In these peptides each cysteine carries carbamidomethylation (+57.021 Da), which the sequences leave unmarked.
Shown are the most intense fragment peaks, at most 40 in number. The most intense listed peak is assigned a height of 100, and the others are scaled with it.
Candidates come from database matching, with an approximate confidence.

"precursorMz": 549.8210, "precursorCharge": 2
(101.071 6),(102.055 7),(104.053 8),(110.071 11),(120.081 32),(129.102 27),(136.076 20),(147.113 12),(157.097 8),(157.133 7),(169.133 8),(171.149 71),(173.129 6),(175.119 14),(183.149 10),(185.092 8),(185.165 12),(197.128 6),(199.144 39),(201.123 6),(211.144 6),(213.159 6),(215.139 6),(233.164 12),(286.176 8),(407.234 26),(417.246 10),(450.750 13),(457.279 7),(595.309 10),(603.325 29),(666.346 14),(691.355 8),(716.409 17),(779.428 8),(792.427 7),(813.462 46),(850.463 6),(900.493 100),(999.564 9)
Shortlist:
1. VVSPLWLER (confidence 99%)
Modified residues: none; Elemental formula: C52H83N13O13; Matched intensity: 63%; Backbone bonds with an ion: 7 of 8; Neutral mass: 1097.627 Da
Fragment assignments:
(101.071 6) ?,(102.055 7) imm(E),(104.053 8) ?,(110.071 11) ?,(120.081 32) ?,(129.102 27) ?,(136.076 20) ?,(147.113 12) ?,(157.097 8) internal-SP-28,(157.133 7) ?,(169.133 8) ?,(171.149 71) a2,(173.129 6) ?,(175.119 14) y1,(183.149 10) internal-PL-28,(185.092 8) internal-SP,(185.165 12) ?,(197.128 6) ?,(199.144 39) b2,(201.123 6) ?,(211.144 6) internal-PL,(213.159 6) ?,(215.139 6) ?,(233.164 12) ?,(286.176 8) b3,(407.234 26) y6^2,(417.246 10) y3,(450.750 13) y7^2,(457.279 7) ?,(595.309 10) ?,(603.325 29) y4,(666.346 14) ?,(691.355 8) ?,(716.409 17) y5,(779.428 8) ?,(792.427 7) ?,(813.462 46) y6,(850.463 6) ?,(900.493 100) y7,(999.564 9) y8
Likely co-fragmented peptide: IVNEPTAAALAYGLDK [z=3] - 147.113 is y1, 213.159 is b2, 595.309 is y5, 666.346 is y6, 779.428 is y7, 850.463 is y8

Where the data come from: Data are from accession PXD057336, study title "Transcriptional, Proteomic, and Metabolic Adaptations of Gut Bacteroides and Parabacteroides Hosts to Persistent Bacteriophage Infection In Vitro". Proteins were proteolysed with trypsin. How were the spectra acquired? On Orbitrap Exploris 480, using HCD.